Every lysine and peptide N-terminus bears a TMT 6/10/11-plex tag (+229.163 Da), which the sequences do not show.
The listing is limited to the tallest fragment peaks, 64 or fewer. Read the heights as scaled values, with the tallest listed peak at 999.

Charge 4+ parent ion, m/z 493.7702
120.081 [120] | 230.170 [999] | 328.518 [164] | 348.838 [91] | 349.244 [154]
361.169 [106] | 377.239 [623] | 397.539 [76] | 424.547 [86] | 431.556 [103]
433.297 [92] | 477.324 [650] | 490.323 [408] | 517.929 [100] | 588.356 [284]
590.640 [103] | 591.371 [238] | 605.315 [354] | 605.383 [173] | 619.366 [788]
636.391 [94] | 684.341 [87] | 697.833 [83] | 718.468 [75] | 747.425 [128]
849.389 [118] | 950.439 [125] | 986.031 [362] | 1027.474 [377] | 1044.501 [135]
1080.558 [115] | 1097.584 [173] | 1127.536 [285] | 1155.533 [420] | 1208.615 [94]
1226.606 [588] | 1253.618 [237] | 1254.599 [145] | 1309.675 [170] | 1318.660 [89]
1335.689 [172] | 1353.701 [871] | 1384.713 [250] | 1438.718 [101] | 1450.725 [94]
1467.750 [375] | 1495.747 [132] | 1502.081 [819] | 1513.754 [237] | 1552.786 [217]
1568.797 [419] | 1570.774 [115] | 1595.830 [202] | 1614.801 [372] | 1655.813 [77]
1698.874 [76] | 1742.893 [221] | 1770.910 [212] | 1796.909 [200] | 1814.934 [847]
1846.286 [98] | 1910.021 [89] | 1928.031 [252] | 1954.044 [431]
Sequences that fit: no confident match
Observed mass: 1971.052 Da

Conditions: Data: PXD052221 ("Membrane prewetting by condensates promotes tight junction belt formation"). Sample source (organism): Canis lupus familiaris. Experimental condition: strain: MDCK-II. Enzymatic digestion was performed using trypsin. The measurements were made on Orbitrap Fusion Lumos.